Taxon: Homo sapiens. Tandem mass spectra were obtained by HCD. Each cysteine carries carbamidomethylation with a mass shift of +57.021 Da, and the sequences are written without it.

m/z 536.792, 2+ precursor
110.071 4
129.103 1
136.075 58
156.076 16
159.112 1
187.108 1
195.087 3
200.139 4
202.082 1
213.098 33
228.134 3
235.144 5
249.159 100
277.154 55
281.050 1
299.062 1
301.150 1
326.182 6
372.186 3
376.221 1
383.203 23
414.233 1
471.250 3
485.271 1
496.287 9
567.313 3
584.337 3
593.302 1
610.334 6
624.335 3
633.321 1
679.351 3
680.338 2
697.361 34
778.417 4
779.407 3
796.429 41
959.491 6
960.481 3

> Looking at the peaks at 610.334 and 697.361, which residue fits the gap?
That is a gap of 87.027, so it matches serine (S) (residue mass 87.032).

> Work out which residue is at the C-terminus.
Histidine (H).

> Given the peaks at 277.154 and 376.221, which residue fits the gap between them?
The spacing of 99.067 matches valine (V), whose residue mass is 99.068.

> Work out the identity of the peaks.
110.071 [immonium H] | 136.075 [immonium Y] | 156.076 [y1] | 159.112 [int. VS-CO] | 187.108 [int. VS] | 195.087 [y2-H2O] | 200.139 [int. NL-CO] | 202.082 [int. SN] | 213.098 [y2] | 228.134 [int. NL] | 249.159 [a2] | 277.154 [b2] | 301.150 [int. VSN] | 326.182 [y3] | 372.186 [int. SNLG] | 376.221 [b3] | 383.203 [y4] | 414.233 [int. VSNL] | 496.287 [y5] | 593.302 [y6-NH3] | 610.334 [y6] | 679.351 [y7-H2O] | 680.338 [y7-NH3] | 697.361 [y7] | 778.417 [y8-H2O] | 779.407 [y8-NH3] | 796.429 [y8] | 959.491 [y9]

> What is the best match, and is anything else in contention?
LYVSNLGIGH
Reliability: almost certain, 99%

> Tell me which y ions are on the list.
y1, y2, y3, y4, y5, y6, y7, y8 and y9.

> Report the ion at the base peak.
The ion a2 gives the peak at m/z 249.159; it corresponds to the first 2 residues (LY), charge 1+, minus CO.

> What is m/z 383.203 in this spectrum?
Ion y4 is the peak at m/z 383.203: the last 4 residues (GIGH), charge 1+.

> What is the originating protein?
Amidophosphoribosyltransferase (PPAT, Q06203), residues 82 to 91.